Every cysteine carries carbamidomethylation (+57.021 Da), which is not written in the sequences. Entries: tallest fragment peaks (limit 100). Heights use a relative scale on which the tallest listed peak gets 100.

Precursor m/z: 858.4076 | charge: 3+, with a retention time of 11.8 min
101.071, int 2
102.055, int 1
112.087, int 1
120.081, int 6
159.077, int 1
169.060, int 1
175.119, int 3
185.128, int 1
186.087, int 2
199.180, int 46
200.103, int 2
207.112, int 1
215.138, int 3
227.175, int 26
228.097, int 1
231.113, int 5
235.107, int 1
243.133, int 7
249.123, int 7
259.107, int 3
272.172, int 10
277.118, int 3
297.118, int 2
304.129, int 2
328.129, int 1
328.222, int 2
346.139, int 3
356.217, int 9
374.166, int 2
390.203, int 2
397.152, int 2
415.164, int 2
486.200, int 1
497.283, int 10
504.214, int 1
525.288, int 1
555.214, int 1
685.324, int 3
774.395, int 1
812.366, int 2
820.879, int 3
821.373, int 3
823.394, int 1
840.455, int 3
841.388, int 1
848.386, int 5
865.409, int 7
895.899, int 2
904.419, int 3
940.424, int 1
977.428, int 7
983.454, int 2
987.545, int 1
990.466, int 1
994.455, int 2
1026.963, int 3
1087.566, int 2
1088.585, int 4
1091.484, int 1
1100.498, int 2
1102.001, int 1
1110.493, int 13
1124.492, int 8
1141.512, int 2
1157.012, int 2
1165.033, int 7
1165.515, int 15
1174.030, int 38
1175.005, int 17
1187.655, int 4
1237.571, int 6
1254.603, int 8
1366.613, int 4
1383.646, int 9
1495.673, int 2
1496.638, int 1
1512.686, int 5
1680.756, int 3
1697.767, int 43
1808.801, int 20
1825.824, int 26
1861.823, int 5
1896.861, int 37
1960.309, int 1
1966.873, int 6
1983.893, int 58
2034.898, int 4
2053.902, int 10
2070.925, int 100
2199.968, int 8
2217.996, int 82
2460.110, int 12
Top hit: LLEFSSAQGQEELFEYCNRPR (very strong)
Chemical formula: C112H169N31O37S | Monoisotopic mass: 2572.2016 Da | Error: -0.3 ppm | Precursor neutral mass: 2572.201 Da | Order not fixed by the main ion series: Y16-R19
Marked peaks:
- y1 +R, 175.12
- y2 +P, 272.17
- y6, 865.41
- y7 +E, 994.46
- y8 +F, 1141.51
- y9 +L, 1254.60
- y10 +E, 1383.65
- y11 +E, 1512.69
- y12++ +Q, 820.88
- y13 +G, 1697.77
- y14 +Q, 1825.82
- y15 +A, 1896.86
- y16 +S, 1983.89
- y17 +S, 2070.93
- y18 +F, 2218.00
- y19++ +E, 1174.03
- y20 +L, 2460.11
- b2 +LL, 227.18
- b3 +E, 356.22
- y4-NH3, 525.29
- y5-NH3, 685.32
- y6-NH3, 848.39
- y7-NH3, 977.43
- y8-NH3, 1124.49
- y9-NH3, 1237.57
- y10-NH3, 1366.61
- y11-NH3, 1495.67
- y12-NH3++, 812.37
- y14-NH3, 1808.80
- y14-H2O++, 904.42
- y15-NH3++, 940.42
- y16-NH3, 1966.87
- y16-H2O++, 983.45
- y17-NH3, 2053.90
- y17-H2O++, 1026.96
- y18-H2O, 2199.97
- y18-H2O++, 1100.50
- y19-NH3++, 1165.52
- a2, 199.18
- a3, 328.22
- SA internal, 159.08
- QG internal, 186.09
- AQ internal, 200.10
- FS-CO internal, 207.11
- LE-CO internal, 215.14
- FS internal, 235.11
- LE internal, 243.13
- EF-CO internal, 249.12
- EF-H2O internal, 259.11
- EF internal, 277.12
- SSAQ internal, 374.17
- LEF internal, 390.20
- Imm-Q, 101.07
- Imm-E, 102.06
- Imm-R-NH3, 112.09
- Imm-F, 120.08

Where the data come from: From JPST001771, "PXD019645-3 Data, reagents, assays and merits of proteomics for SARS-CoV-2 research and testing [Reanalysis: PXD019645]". The sample: material: cells. Enzyme: trypsin. Note that the instrument was Orbitrap Fusion Lumos.